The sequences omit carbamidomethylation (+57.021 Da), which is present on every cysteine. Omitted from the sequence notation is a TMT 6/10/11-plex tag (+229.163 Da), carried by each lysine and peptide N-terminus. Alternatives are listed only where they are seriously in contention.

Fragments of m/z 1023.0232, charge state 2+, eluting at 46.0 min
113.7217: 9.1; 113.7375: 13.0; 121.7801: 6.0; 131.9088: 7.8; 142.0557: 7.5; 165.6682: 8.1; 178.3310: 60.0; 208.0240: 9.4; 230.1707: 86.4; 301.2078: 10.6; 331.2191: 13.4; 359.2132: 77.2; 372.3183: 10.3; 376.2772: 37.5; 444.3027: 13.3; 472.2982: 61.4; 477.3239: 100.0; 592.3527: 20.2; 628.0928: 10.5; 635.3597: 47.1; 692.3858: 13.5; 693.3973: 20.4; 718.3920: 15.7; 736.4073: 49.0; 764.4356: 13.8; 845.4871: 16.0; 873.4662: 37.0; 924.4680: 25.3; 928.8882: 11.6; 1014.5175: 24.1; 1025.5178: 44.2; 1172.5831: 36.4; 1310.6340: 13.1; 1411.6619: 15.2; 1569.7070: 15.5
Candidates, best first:
1) EIYTHFTCATDTK - 99%
Modifications: only the fixed ones
Elemental formula: C85[13C]8H143N19[15N]2O28S
Matched intensity: 75%
Precursor neutral mass: 2044.032 Da
Order not fixed by the main ion series: none
Fragment ions: 230.17 cleaved tag | 331.22 a1 | 359.21 b1 | 376.28 y1 | 444.30 a2 | 472.30 b2 | 477.32 y2 | 592.35 y3 | 635.36 b3 | 693.40 y4 | 718.39 b4-H2O | 736.41 b4 | 764.44 y5 | 873.47 b5 | 924.47 y6 | 1014.52 p-NH3(2+) | 1025.52 y7 | 1172.58 y8

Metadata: The specimen is from Homo sapiens. Digested with trypsin. MS instrument: Orbitrap Fusion Lumos | fragmentation: HCD.